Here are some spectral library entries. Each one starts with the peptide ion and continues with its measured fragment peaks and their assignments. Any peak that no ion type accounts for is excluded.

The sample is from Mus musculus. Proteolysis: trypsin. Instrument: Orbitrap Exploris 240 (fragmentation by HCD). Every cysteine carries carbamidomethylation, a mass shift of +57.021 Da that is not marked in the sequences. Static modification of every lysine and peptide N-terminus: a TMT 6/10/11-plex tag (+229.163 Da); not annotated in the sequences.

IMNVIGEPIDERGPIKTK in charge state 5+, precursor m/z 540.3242
	230.170 <49> <tag ion>
	343.254 <20> <b1>
	376.276 <51> <y1>
	462.966 <38> <y8^3>
	474.294 <21> <b2>
	551.374 <13> <y6^2>
	571.355 <100> <y11^3>
	588.338 <90> <b3>
	633.375 <92> <y13^3>
	659.411 <16> <a4>
	671.069 <19> <y14^3>
	687.406 <59> <b4>
	856.529 <12> <y11^2>
P(correct): 0.99

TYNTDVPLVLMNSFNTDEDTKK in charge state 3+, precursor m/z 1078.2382
	183.149 <12> <internal PL-CO>
	211.144 <21> <internal PL>
	230.170 <42> <tag ion>
	310.212 <17> <internal VPL>
	331.217 <12> <b1>
	376.275 <13> <y1>
	417.794 <18> <y3^2>
	423.296 <7> <internal PLVL>
	494.280 <7> <b2>
	539.828 <13> <y5^2>
	608.324 <9> <b3>
	824.398 <100> <b5>
	834.580 <17> <y3>
	895.471 <6> <a6>
	923.466 <83> <b6>
	949.607 <7> <y4>
	1072.566 <6> <precursor-NH3^3>
	1133.603 <24> <b8>
	1193.679 <8> <y6>
	1232.674 <14> <b9>
	1294.726 <7> <y7>
	1345.755 <7> <b10>
	1346.758 <7> <b10+i>
	1642.870 <6> <y10>
P(correct): 0.99

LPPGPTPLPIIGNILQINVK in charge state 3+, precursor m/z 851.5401
	183.149 <46> <internal PL-CO>
	211.144 <40> <internal PL>
	230.169 <96> <tag ion>
	343.253 <27> <b1>
	376.274 <100> <y1>
	475.343 <69> <y2>
	589.384 <77> <y3>
	594.378 <16> <b4>
	702.468 <56> <y4>
	792.481 <51> <b6>
	830.527 <31> <y5>
	943.607 <42> <y6>
	1002.616 <75> <b8>
	1212.752 <16> <b10>
	1213.760 <21> <b10+i>
P(correct): 0.99

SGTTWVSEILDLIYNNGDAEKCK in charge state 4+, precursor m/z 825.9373
	136.076 <21> <imm Y>
	159.091 <26> <imm W>
	217.082 <11> <internal SE>
	229.118 <13> <internal LD>
	230.170 <31> <tag ion>
	342.202 <15> <internal ILD>
	376.276 <15> <y1>
	447.285 <9> <y3^2>
	536.305 <9> <y2>
	547.324 <48> <y5^2>
	576.319 <32> <b4>
	604.839 <12> <y6^2>
	633.348 <100> <y7^2>
	734.401 <10> <a5>
	762.397 <76> <b5>
	861.466 <35> <b6>
	930.489 <19> <b7-H2O>
	948.501 <17> <b7>
	1059.530 <11> <b8-H2O>
	1077.540 <65> <b8>
	1190.621 <12> <b9>
	1418.742 <16> <b11>
P(correct): 0.99

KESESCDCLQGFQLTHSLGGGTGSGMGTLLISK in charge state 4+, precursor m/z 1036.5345
	110.071 <30> <imm H>
	120.081 <8> <imm F>
	230.170 <20> <tag ion>
	376.276 <28> <y1>
	463.308 <100> <y2>
	466.776 <9> <b4^2>
	576.392 <93> <y3>
	647.821 <46> <b7^2>
	689.476 <72> <y4>
	727.836 <38> <b8^2>
	784.379 <31> <b9^2>
	802.560 <28> <y5>
	822.732 <13> <b17^3>
	848.408 <39> <b10^2>
	876.919 <29> <b11^2>
	903.608 <9> <y6>
	950.453 <19> <b12^2>
	960.629 <25> <y7>
	1014.482 <32> <b13^2>
	1018.155 <10> <b25^3>
	1071.026 <12> <b14^2>
	1112.542 <10> <b15-H2O^2>
	1121.548 <11> <b15^2>
	1148.691 <9> <y9>
	1233.594 <8> <b17^2>
	1294.635 <11> <b7>
	1564.859 <10> <y15>
P(correct): 0.99

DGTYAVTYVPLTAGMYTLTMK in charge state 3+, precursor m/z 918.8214
	136.076 <93> <imm Y>
	230.170 <100> <tag ion>
	345.197 <16> <b1>
	376.275 <93> <y1>
	507.316 <22> <y2>
	608.365 <37> <y3>
	666.329 <26> <b4>
	721.450 <21> <y4>
	737.365 <51> <b5>
	822.497 <17> <y5>
	836.435 <36> <b6>
	937.484 <30> <b7>
	985.558 <18> <y6>
	1100.543 <33> <b8>
	1199.603 <36> <b9>
P(correct): 0.99